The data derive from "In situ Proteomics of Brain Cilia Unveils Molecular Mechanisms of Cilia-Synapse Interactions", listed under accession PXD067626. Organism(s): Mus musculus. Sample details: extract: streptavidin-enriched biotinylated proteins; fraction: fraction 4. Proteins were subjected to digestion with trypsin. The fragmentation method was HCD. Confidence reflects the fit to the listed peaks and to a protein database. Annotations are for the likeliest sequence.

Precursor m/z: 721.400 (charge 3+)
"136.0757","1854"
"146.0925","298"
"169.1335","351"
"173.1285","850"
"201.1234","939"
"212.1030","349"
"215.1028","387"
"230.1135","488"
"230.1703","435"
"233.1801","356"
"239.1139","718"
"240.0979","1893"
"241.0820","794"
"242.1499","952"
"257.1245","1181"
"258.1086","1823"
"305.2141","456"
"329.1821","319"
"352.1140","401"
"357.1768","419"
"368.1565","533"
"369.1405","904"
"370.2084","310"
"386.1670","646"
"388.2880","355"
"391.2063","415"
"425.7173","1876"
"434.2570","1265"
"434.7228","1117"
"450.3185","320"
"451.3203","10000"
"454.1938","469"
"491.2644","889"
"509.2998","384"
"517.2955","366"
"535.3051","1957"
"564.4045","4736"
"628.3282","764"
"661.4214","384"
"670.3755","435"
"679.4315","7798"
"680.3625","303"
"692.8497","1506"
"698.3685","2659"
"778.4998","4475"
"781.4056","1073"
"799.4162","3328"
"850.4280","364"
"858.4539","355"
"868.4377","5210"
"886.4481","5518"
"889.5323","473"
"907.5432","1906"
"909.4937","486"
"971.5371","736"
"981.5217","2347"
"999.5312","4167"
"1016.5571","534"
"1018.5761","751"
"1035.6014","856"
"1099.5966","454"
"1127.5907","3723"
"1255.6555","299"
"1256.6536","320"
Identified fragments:
- 451.32: y1
- 564.40: y2
- 679.43: y3
- 778.50: y4
- 907.54: y5
- 1035.60: y6
- 434.26: b1
- 535.31: b2
- 698.37: b3
- 799.42: b4
- 886.45: b5
- 999.53: b6
- 1127.59: b7
- 1255.66: b8
- 661.42: y3-H2O
- 889.53: y5-H2O
- 1018.58: y6-NH3
- 509.30: y6-H2O++
- 517.30: b2-H2O
- 680.36: b3-H2O
- 781.41: b4-H2O
- 868.44: b5-H2O
- 981.52: b6-H2O
- 670.38: a3
- 858.45: a5
- 971.54: a6
- 1099.60: a7
- 173.13: int. SL-CO
- 201.12: int. SL
- 215.10: int. VD
- 230.11: int. QE-CO
- 240.10: int. QE-H2O
- 242.15: int. LQ
- 257.12: int. QQ
- 258.11: int. QE
- 329.18: int. SLQ
- 357.18: int. QEV
- 368.16: int. QQE-H2O
- 370.21: int. LQQ
- 386.17: int. QQE
- 136.08: immonium Y
- 305.21: tag ion
- 1256.65: b8 isotope
Rank 1: (+304.21)-ETYTSLQQEVDIK(+304.21)
Confidence in the match: 99%
Could also be: -
Modifications: a TMTpro tag on the N-terminus and a TMTpro tag on K13 | Formula: C83[13C]14H158N18[15N]4O32 | Matched intensity: 85% | Bond coverage: 12 of 12 | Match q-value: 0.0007 | Protein: Kinesin-like protein KIF3B (Kif3b, Q61771) | Location: 525-537 | Order taken from the database: none